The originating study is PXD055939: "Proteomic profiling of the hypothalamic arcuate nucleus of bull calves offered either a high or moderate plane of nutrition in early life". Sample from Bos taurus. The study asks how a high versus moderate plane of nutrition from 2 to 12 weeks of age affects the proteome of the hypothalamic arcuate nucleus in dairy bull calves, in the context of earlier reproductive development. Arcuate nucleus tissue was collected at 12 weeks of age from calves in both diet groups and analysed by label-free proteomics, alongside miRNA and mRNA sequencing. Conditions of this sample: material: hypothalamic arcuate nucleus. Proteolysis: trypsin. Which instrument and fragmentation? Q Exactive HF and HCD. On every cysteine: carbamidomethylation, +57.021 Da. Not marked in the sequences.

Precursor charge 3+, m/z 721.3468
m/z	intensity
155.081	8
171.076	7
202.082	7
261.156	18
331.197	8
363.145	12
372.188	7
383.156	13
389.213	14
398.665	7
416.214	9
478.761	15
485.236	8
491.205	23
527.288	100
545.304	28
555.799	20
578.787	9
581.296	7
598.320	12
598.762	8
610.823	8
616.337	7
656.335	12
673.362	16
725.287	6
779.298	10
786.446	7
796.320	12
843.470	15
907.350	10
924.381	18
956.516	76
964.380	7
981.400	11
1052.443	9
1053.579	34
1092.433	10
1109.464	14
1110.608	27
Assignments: 261.156 is y3 +GGK, 389.213 is y4 +Q, 545.304 is y6 +GV, 673.362 is y7 +Q, 786.446 is y8 +L, 843.470 is y9 +G, 956.516 is y10 +P(ox), 478.761 is y10++, 1053.579 is y11 +P, 527.288 is y11++, 555.799 is y12++ +G, 796.320 is b9, 924.381 is b11 +GA, 1052.443 is b12 +Q, 1109.464 is b13 +G, 372.188 is y4-NH3, 656.335 is y7-NH3, 779.298 is b9-NH3, 907.350 is b11-NH3, 1092.433 is b13-NH3, 155.081 is int. GP, 171.076 is int. P(ox)G, 383.156 is int. P(ox)GPD
Leading candidate: GAP(ox)GPDGNNGAQGPP(ox)GLQGVQGGK (0.35)
Observed mass: 2161.019 Da